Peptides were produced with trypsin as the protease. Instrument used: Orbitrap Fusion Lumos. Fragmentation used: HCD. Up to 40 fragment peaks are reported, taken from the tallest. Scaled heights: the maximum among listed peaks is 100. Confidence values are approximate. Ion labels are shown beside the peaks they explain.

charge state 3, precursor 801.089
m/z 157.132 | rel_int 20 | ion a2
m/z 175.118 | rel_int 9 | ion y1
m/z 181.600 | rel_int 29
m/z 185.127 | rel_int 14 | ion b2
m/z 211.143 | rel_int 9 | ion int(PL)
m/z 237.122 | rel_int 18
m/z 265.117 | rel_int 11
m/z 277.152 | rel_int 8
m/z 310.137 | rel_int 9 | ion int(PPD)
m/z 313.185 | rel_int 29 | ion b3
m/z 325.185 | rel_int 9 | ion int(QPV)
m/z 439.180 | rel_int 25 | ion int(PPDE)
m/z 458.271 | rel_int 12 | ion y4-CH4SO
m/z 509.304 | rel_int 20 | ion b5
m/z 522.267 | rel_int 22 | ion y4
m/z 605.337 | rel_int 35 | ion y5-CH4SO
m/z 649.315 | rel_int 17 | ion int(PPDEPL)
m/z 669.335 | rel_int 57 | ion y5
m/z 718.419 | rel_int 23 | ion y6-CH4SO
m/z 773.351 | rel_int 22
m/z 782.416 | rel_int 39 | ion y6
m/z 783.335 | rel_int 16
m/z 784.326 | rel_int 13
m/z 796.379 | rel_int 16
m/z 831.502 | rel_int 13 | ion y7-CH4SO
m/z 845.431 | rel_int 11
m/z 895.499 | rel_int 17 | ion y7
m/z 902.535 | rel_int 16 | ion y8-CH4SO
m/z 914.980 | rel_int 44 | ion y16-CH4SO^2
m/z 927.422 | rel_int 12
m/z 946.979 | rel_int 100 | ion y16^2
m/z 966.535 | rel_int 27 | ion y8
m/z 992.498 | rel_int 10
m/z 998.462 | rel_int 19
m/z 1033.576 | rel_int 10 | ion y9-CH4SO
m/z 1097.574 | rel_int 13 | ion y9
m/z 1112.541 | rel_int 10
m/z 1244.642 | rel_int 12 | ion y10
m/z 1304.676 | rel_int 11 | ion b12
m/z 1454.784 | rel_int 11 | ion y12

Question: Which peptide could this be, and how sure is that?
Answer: ALQPVPPDEPLFMALLFSM(ox)LR (near certain, 99%)

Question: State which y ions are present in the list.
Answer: y1, y4, y5, y6, y7, y8, y9, y10, y12 and y16.

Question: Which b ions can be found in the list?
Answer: b2, b3, b5 and b12.